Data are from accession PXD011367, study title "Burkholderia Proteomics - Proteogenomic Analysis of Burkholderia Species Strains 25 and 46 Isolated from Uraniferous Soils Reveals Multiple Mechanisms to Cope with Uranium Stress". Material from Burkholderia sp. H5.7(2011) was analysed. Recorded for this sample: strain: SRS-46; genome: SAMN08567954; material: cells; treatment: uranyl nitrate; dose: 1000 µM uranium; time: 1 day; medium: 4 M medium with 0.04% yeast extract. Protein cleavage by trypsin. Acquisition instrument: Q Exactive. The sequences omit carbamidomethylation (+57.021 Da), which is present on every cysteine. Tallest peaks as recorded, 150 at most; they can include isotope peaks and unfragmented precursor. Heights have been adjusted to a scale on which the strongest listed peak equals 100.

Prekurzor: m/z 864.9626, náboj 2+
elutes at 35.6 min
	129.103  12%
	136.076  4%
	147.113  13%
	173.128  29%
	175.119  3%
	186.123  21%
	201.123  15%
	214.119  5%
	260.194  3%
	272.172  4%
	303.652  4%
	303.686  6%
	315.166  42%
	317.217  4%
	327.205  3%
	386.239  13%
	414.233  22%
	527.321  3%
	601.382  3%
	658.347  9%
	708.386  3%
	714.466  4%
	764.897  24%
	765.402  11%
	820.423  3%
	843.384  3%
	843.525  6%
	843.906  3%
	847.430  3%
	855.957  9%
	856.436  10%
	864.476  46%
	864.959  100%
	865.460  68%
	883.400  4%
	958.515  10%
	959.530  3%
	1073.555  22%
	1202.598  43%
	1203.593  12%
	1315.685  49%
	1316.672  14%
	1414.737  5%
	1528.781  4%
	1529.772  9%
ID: TVNVLEDDEIRQGIK, very strong, 99%
PTMs: none | Formula: C73H125N21O27 | Bonds covered: 11 of 14 | Precursor neutral mass: 1727.911 Da
Peak identities: 864.959 prec++; 865.460 prec++ iso1; 1315.685 y11+; 1202.598 y10+; 315.166 b3+; 173.128 a2+; 764.897 y13++; 1073.555 y9+; 414.233 b4+; 186.123 VN-CO internal; 201.123 b2+; 386.239 a4+; 147.113 y1+; 129.103 y1-H2O+; 1203.593 y10+ iso1; 765.402 y13++ iso1; 958.515 y8+; 856.436 prec-NH3++; 658.347 y11++; 855.957 prec-H2O++; 214.119 VN internal; 1414.737 y12+; 714.466 y6+; 1528.781 y13+; 317.217 y3+; 527.321 b5+; 601.382 y5+; 260.194 y2+; 327.205 NVL internal